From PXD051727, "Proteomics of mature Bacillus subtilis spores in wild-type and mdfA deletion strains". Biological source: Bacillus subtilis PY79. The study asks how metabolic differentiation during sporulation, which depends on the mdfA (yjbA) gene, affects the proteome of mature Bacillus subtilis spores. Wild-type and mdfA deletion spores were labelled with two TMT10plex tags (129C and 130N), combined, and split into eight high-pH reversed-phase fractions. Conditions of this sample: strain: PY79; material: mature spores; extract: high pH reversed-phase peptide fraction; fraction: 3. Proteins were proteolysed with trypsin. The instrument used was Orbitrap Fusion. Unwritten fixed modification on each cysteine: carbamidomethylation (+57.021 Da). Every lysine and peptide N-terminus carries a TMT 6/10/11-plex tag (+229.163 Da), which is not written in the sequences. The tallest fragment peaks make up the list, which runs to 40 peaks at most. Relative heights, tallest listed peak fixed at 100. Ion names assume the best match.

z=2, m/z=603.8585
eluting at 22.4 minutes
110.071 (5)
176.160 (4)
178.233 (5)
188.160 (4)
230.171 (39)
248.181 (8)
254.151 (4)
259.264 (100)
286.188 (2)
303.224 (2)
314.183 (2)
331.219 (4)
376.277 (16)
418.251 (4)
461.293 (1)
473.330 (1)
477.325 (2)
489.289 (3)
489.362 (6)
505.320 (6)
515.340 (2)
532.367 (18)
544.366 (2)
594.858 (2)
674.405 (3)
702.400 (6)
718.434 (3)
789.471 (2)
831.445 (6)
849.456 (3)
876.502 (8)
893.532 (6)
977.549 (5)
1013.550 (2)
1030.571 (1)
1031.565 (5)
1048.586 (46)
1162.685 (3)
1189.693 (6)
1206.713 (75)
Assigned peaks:
376.277 → y1
505.320 → y2
718.434 → y4
789.471 → y5
876.502 → y6
331.219 → b1
418.251 → b2
489.289 → b3
702.400 → b5
831.445 → b6
303.224 → a1
461.293 → a3
674.405 → a5
594.858 → precursor-H2O++
1206.713 → precursor
230.171 → tag ion
Best match: TSANVEK (0.90)
Modifications: only the fixed ones
Calculated mass: 1205.7021 Da
Mass error: +0.2 ppm
Bond coverage: 5 of 6
Organism: Bacillus subtilis
Stretches of unproven order: N4-V5